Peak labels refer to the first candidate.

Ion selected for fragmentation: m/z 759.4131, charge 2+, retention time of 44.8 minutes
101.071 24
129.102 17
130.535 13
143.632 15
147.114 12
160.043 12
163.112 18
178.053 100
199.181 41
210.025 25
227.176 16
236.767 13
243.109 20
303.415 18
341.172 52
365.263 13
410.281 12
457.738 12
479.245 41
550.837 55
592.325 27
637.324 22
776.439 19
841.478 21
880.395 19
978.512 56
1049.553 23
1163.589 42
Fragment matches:
  147.114 y1+
  479.245 y5+
  592.325 y6+
  776.439 y8+
  978.512 y10+
  1049.553 y11+
  1163.589 y12+
  227.176 b2+
  129.102 y1-H2O+
  637.324 y13-H2O++
  199.181 a2+
  101.071 immonium Q
Match: LLQNASDALLGSSTK, near certain
Mods: none | Elemental formula: C64H112N18O24 | Residues the ladder does not order: S6-D7, A8-L9, G11-T14

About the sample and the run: Proteins were subjected to digestion with trypsin. Data were collected with HCD fragmentation on Q Exactive.